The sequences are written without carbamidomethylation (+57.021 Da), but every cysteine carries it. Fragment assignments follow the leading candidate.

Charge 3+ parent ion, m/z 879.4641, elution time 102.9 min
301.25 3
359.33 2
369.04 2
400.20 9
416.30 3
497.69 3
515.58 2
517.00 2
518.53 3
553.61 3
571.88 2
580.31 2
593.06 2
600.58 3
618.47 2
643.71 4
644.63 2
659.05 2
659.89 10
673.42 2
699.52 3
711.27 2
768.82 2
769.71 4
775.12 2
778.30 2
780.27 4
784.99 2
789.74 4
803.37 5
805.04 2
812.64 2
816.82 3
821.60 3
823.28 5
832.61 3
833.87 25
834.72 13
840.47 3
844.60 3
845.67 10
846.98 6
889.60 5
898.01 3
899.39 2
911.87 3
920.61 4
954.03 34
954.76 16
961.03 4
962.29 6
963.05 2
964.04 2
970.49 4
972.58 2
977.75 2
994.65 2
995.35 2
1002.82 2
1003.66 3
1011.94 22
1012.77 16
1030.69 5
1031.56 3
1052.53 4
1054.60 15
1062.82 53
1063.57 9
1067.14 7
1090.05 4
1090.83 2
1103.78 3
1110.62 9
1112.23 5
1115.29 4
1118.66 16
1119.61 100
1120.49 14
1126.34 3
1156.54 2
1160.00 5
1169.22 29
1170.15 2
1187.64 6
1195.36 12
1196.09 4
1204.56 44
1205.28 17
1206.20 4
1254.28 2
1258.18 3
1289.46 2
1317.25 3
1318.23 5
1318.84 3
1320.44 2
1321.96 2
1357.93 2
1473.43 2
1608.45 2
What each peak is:
- y11++, 659.05
- y13++, 784.99
- y14++, 833.87
- y15++, 898.01
- y17++, 1011.94
- y22+++, 845.67
- b9, 970.49
- b11, 1204.56
- b15++, 803.37
- y3 or b4, 400.20
- b20++ or y19++, 1118.66
First choice: TQAVLTVQEPHDGTQPWFISKPR selected as M+1
ID confidence: leaning, 65%
Not ruled out: TQAVLTVQEPHDGTQ(+0.98)PWFISKPR - doubtful, 15%
A deamidated peptide is hard to tell from a heavier isotope of the unmodified one.

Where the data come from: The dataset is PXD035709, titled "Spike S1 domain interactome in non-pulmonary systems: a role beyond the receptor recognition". In terms of species, the sample is from Homo sapiens. Proteins were cut into peptides with trypsin. Acquisition details: instrument LTQ, fragmentation CID. Fragments were measured at unit resolution, so match them within 0.5 m/z.